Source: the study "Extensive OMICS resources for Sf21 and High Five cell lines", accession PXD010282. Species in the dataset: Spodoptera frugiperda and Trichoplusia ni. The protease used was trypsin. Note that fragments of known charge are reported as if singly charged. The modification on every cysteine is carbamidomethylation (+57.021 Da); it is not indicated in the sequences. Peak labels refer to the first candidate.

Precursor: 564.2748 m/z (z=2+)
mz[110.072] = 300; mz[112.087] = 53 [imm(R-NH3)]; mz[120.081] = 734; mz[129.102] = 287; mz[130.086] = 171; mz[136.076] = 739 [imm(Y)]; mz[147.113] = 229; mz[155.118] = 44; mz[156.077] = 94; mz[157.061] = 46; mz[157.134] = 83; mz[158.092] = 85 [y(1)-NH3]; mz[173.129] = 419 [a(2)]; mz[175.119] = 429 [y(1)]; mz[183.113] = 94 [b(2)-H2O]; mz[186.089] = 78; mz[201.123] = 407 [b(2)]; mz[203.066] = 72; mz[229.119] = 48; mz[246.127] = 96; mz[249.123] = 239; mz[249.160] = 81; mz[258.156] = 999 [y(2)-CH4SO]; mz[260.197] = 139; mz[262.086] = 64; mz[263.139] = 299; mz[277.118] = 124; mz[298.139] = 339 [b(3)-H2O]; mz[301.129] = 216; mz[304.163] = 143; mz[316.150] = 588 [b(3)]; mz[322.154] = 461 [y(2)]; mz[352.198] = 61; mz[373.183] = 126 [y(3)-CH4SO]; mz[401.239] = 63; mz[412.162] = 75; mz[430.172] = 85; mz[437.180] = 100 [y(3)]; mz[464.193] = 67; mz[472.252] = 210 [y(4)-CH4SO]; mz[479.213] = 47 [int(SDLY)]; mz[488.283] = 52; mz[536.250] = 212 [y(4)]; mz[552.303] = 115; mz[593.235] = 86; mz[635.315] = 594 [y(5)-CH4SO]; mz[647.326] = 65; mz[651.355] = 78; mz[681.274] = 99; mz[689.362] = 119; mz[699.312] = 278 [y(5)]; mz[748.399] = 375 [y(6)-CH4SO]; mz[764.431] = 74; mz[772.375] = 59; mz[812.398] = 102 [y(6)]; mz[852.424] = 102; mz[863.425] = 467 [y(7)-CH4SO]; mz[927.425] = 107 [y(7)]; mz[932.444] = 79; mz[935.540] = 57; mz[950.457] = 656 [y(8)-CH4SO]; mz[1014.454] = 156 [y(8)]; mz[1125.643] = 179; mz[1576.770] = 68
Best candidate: ISDLYVDM[Oxidation]R
Confidence: confident, 99%
Modified residues: oxidation on M8; Formula: C48H78N12O17S; Monoisotopic mass: 1126.5329 Da; Intensity explained: 61%; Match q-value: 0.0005; Observed mass: 1126.535 Da